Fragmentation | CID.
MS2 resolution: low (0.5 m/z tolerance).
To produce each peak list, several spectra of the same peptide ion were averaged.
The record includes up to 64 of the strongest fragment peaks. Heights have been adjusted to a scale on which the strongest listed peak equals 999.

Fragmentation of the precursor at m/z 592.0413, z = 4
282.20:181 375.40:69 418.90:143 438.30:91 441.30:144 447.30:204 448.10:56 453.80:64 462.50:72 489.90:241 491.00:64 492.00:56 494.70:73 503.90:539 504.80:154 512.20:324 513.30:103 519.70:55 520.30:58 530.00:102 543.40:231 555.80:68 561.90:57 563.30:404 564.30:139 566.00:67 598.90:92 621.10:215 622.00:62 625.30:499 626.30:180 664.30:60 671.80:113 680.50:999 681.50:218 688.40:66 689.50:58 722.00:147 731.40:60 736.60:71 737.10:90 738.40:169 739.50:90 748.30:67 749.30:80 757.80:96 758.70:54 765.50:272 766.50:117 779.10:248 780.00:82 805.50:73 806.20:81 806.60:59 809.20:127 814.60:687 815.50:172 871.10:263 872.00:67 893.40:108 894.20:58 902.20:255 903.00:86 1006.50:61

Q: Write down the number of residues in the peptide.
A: 21 amino acid residues.

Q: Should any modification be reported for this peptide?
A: No modifications to list.

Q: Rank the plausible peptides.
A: {"HRGPDWSGIYASDNAILAHER": "99%"}

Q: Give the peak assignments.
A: y3 at 441.30, y4 at 512.20, y5 at 625.30, y6 at 738.40, y11²⁺ at 598.90, y12²⁺ at 680.50, y13²⁺ at 737.10, y14²⁺ at 765.50, y15²⁺ at 809.20, y16²⁺ at 902.20, b5²⁺ at 282.20, b6 at 749.30, b7²⁺ at 418.90, b8 at 893.40, b8²⁺ at 447.30, b9 at 1006.50, b9²⁺ at 503.90, b11²⁺ at 621.10, b12²⁺ at 664.30, b13²⁺ at 722.00, b14²⁺ at 779.10, b15²⁺ at 814.60, b16²⁺ at 871.10, b6-H2O at 731.40, y10²⁺ or b5 at 563.30, y4+i at 513.30, y5+i at 626.30, y6+i at 739.50

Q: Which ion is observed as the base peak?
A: The ion observed at m/z 680.50 is y12²⁺. It represents the last 12 residues (YASDNAILAHER), charge 2+.

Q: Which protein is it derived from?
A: Asparagine synthetase B [glutamine-hydrolyzing] (asnB, P22106), residues 30 to 50.

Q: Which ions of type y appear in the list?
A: y3, y4, y5, y6, y11, y12, y13, y14, y15 and y16.